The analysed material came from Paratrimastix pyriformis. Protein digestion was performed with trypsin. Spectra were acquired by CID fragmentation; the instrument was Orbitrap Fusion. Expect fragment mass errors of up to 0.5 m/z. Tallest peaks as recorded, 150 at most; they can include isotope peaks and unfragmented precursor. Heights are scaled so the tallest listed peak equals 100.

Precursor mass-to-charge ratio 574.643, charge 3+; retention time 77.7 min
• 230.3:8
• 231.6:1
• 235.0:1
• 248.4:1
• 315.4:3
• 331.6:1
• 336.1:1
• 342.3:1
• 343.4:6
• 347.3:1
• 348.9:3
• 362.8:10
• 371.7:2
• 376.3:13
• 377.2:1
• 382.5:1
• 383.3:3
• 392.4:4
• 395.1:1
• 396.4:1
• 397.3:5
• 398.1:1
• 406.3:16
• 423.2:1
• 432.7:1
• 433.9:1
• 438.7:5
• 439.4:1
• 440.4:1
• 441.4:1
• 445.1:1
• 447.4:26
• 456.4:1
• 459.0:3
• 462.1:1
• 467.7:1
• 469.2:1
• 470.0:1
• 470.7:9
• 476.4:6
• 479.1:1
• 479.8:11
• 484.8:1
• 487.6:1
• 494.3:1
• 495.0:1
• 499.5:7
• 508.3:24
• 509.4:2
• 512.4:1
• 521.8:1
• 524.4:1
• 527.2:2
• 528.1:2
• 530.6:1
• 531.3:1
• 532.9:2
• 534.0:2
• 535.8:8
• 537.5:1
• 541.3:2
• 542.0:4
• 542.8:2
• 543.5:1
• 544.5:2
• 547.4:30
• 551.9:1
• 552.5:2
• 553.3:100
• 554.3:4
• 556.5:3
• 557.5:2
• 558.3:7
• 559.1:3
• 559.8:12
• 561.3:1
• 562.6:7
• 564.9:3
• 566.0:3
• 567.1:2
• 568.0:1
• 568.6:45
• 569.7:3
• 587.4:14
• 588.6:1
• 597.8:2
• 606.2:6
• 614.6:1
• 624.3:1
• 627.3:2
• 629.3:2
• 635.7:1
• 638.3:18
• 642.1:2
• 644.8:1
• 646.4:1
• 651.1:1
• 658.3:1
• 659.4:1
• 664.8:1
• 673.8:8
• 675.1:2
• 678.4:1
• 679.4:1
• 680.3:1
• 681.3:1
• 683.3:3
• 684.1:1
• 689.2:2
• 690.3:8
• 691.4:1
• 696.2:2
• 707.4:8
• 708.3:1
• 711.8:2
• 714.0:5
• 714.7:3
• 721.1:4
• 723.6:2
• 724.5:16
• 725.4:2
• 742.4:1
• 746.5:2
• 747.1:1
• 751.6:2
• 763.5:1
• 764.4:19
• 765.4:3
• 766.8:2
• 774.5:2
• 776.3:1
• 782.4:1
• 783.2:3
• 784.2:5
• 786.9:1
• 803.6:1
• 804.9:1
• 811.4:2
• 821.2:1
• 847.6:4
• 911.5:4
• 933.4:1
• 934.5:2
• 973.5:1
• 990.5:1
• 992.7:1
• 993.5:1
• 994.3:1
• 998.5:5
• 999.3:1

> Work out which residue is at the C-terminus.
That is lysine (K).

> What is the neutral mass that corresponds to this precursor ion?
A neutral mass of 1720.907 Da follows from (m/z − 1.00728) × 3.

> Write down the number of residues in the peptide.
Its length is 11 residues.

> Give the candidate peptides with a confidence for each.
(tmt)-IPFHSM(ox)GMEAK(tmt) [0.99]

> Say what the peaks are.
m/z 447.4: y2
m/z 508.3: b7++
m/z 764.4: y5
m/z 638.3: b9++
m/z 406.3: b5++
m/z 724.5: b4
m/z 587.4: b3
m/z 376.3: y1
m/z 559.8: y8-NH3++ or y8-H2O++
m/z 479.8: b6++
m/z 362.8: b4++
m/z 470.7: b6-H2O++
m/z 707.4: y4
m/z 673.8: b10++
m/z 558.3: y3-H2O
m/z 343.4: b1
m/z 998.5: y7
m/z 911.5: y6
m/z 765.4: y5 13C
m/z 315.4: a1
m/z 725.4: b4 13C
m/z 811.4: b5
m/z 708.3: y4 13C
m/z 588.6: b3 13C
m/z 377.2: y1 13C
m/z 999.3: y7 13C

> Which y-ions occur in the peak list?
y1, y2, y4, y5, y6 and y7.